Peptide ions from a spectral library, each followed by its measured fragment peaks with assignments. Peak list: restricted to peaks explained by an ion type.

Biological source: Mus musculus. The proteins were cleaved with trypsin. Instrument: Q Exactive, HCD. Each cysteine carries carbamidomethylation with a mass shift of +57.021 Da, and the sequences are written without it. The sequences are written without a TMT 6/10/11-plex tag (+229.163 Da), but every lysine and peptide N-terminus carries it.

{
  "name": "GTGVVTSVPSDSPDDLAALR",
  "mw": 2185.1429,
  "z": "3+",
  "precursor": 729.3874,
  "peaks": [[157.097, 13, "internal-GV"], [158.092, 3, "y1-NH3"], [175.119, 22, "y1"], [185.092, 11, "internal-PS"], [230.170, 35, "cleaved tag"], [282.108, 6, "internal-PSD-H2O"], [288.203, 4, "y2"], [300.118, 11, "internal-PSD"], [328.113, 7, "internal-PDD"], [359.239, 4, "y3"], [387.150, 8, "internal-PSDS"], [388.238, 3, "b2"], [430.276, 6, "y4"], [445.260, 21, "b3"], [516.333, 17, "a4"], [543.361, 31, "y5"], [544.328, 100, "b4"], [615.402, 4, "a5"], [643.397, 31, "b5"], [658.387, 17, "y6"], [726.433, 9, "b6-H2O"], [744.444, 14, "b6"], [773.411, 4, "y7"], [803.481, 5, "a7"], [813.465, 39, "b7-H2O"], [831.475, 21, "b7"], [870.466, 17, "y8"], [902.551, 4, "a8"], [912.533, 5, "b8-H2O"], [930.546, 4, "b8"], [957.497, 22, "y9"], [1072.524, 7, "y10"], [1159.557, 10, "y11"], [1239.590, 3, "y12-NH3"], [1256.609, 29, "y12"]]
}
Confidence: near certain, 99%

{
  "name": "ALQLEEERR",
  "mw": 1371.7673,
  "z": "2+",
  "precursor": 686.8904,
  "peaks": [[102.055, 4, "E immonium"], [112.087, 9, "R-NH3 immonium"], [157.108, 5, "y1-H2O"], [158.092, 6, "y1-NH3"], [175.119, 100, "y1"], [230.170, 33, "cleaved tag"], [273.212, 12, "a1"], [301.207, 26, "b1"], [313.209, 3, "y2-H2O"], [314.193, 3, "y2-NH3"], [331.220, 9, "y2"], [386.296, 4, "a2"], [414.291, 15, "b2"], [460.262, 4, "y3"], [514.354, 4, "a3"], [542.349, 25, "b3"], [589.303, 3, "y4"], [599.835, 9, "b8²⁺"], [627.438, 2, "a4"], [655.433, 13, "b4"], [677.884, 8, "precursor-H2O²⁺"], [678.377, 37, "precursor-NH3²⁺"], [756.480, 4, "a5"], [784.475, 19, "b5"], [885.522, 4, "a6"], [913.518, 16, "b6"], [1042.560, 12, "b7"], [1055.544, 2, "y8-NH3"], [1170.665, 5, "a8"], [1198.656, 12, "b8"]]
}
Confidence: near certain, 99%

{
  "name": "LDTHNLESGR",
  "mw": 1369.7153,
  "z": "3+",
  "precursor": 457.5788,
  "peaks": [[102.055, 2, "E immonium"], [110.071, 100, "H immonium"], [112.087, 4, "R-NH3 immonium"], [158.092, 12, "y1-NH3"], [175.119, 14, "y1"], [200.139, 5, "internal-NL-CO"], [211.118, 3, "internal-TH-CO"], [215.113, 5, "y2-NH3"], [228.134, 3, "internal-NL"], [230.170, 13, "cleaved tag"], [232.140, 3, "y2"], [239.113, 7, "internal-TH"], [252.109, 3, "internal-HN"], [302.145, 6, "y3-NH3"], [315.259, 4, "a1"], [319.172, 21, "y3"], [339.691, 2, "b4-H2O²⁺"], [343.253, 8, "b1"], [348.697, 10, "b4²⁺"], [353.156, 2, "internal-THN"], [357.175, 1, "internal-NLE"], [398.189, 3, "y7-NH3²⁺"], [405.718, 10, "b5²⁺"], [406.703, 3, "y7²⁺"], [430.203, 5, "y4-H2O"], [448.214, 15, "y4"], [531.333, 10, "a3"], [541.317, 7, "b3-H2O"], [559.328, 28, "b3"], [561.298, 16, "y5"], [658.313, 10, "y6-NH3"], [668.389, 2, "a4"], [675.340, 24, "y6"], [696.386, 3, "b4"], [812.398, 1, "y7"]]
}
Confidence: near certain, 99%

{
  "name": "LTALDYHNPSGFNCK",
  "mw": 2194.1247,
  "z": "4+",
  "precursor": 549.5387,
  "peaks": [[110.071, 60, "H immonium"], [120.081, 100, "F immonium"], [133.043, 8, "C(cam) immonium"], [136.075, 13, "Y immonium"], [167.081, 2, "internal-PS-H2O"], [185.092, 2, "internal-PS"], [212.102, 3, "internal-NP"], [224.103, 3, "internal-PSG-H2O"], [230.170, 27, "cleaved tag"], [242.113, 3, "internal-PSG"], [252.109, 10, "internal-HN"], [262.118, 2, "internal-FN"], [268.656, 4, "y2²⁺"], [273.134, 2, "internal-YH-CO"], [301.129, 6, "internal-YH"], [315.258, 2, "a1"], [343.253, 6, "b1"], [376.275, 36, "y1"], [415.171, 5, "internal-YHN"], [416.153, 3, "internal-DYH"], [426.290, 2, "b2-H2O"], [444.301, 8, "b2"], [487.343, 2, "a3"], [515.338, 17, "b3"], [522.289, 15, "b7²⁺"], [530.198, 2, "internal-DYHN"], [536.305, 21, "y2"], [570.304, 4, "b8-H2O²⁺"], [579.310, 27, "b8²⁺"], [627.836, 2, "b9²⁺"], [628.421, 5, "b4"], [633.321, 22, "y3-NH3"], [650.347, 7, "y3"], [662.350, 2, "b10-H2O²⁺"], [690.857, 2, "b11-H2O²⁺"], [743.448, 40, "b5"], [837.410, 2, "y5-NH3"], [878.517, 4, "a6"], [906.511, 27, "b6"], [1015.576, 2, "a7"], [1043.569, 3, "b7"], [1157.613, 2, "b8"]]
}
Confidence: near certain, 99%